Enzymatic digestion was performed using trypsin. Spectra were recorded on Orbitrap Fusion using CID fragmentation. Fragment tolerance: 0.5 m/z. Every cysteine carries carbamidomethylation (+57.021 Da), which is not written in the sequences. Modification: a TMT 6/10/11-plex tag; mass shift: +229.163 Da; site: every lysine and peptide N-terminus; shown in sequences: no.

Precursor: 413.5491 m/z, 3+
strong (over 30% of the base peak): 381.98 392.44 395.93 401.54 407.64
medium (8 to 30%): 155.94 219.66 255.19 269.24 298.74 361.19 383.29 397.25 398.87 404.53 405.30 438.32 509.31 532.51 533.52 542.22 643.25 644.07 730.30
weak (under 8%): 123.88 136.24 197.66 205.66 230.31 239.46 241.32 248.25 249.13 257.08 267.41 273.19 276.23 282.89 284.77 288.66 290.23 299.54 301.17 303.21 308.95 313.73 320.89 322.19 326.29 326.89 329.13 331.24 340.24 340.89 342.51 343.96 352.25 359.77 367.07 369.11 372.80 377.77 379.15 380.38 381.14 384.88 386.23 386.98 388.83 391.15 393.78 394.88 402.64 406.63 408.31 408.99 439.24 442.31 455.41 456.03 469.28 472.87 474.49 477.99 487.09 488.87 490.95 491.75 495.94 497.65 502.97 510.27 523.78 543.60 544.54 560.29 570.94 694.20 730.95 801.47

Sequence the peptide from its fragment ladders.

Precursor (3+) at m/z 413.5491: neutral mass 1237.625 Da.

Start at 19.018 (water plus a proton) and follow the y series from the C-terminus:
y1 155.94: +136.92 = H
y2 257.08: +101.14 = T
y(n) 643.25: +386.17 = an open gap
y(n) 730.30: +87.05 = S
MH+ minus the last y ion: 508.33 = an open gap

b ladder, starting at 1.007 for a proton, read from the N-terminus:
b1 301.17: +300.16 = A with the terminal +229.16
b2 438.32: +137.15 = H
b3 509.31: +70.99 = A

Putting the steps together: AHAS{386.17}TH. This is not a full sequence.

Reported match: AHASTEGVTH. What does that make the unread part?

TEGV weighs 386.180, for the gap of 386.17.
Total: 1237.625 Da calculated, 1237.625 Da from the precursor.

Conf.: 99%
Assigned peaks: 155.94 is y1 | 219.66 is b2^2 | 255.19 is b3^2 | 257.08 is y2 | 273.19 is a1 | 298.74 is b4^2 | 301.17 is b1 | 392.44 is y8-H2O^2 | 401.54 is y8^2 | 407.64 is parent-H2O^3 | 438.32 is b2 | 439.24 is b2 isotope | 509.31 is b3 | 510.27 is b3 isotope | 533.52 is b9-H2O^2 | 542.22 is y5 or b9^2 | 643.25 is y6 | 730.30 is y7